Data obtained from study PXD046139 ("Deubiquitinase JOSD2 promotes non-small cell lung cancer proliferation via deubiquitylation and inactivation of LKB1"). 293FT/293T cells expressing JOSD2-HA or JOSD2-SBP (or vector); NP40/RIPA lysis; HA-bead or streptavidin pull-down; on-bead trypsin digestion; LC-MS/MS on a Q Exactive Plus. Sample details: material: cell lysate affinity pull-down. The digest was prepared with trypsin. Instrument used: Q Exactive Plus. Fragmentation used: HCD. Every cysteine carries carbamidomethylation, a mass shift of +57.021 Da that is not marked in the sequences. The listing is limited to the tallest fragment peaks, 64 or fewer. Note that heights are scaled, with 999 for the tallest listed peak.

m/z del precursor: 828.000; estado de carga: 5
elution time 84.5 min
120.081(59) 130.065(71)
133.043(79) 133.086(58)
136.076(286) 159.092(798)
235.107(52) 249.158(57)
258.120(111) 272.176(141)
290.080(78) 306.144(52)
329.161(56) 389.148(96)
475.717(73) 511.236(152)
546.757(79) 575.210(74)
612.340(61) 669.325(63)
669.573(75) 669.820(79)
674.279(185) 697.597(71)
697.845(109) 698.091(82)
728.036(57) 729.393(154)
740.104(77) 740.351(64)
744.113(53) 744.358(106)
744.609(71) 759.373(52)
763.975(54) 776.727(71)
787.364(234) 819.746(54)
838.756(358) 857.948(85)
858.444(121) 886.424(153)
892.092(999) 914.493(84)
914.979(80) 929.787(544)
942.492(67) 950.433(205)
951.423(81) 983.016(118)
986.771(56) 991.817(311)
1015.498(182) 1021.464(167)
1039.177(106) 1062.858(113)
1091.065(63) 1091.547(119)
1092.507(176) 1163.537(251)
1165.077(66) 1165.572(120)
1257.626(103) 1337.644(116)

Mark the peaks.
y2 272.176
y10++ 612.340
y12++ 729.393
y14++ 857.948
y15++ 914.493
y16++ 983.016
y18++ 1091.065
y19+++ 776.727
y20+++ 819.746
y21++ 1257.626
y21+++ 838.756
y22++ 1337.644
y22+++ 892.092
y23+++ 929.787
y24+++ 991.817
y25+++ 1015.498
y26+++ 1039.177
y27+++ 1062.858
b5 575.210
b6 674.279
b7 787.364
b8 950.433
b9 1021.464
b10 1092.507
b11 1163.537
a7 759.373
int. YA 235.107
int. CE 290.080
int. YAA 306.144
int. AAW 329.161
int. CEV 389.148
Imm-F 120.081
Imm-C(cam) 133.043
Imm-Y 136.076
Imm-W 159.092
y14++ isotope 858.444

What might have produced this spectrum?
N(deam)GICEVLYAAAWICGEFSEHLQEPHHTLEAMLRPR (0.95)

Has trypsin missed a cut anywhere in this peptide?
No missed sites.

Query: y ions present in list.
y2, y10, y12, y14, y15, y16, y18, y19, y20, y21, y22, y23, y24, y25, y26 and y27.

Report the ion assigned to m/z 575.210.
Identity of m/z 575.210: b5 - the first 5 residues (NGICE), charge 1+.

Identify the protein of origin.
AP-3 complex subunit delta-1 (AP3D1, O14617), residues 476 to 510.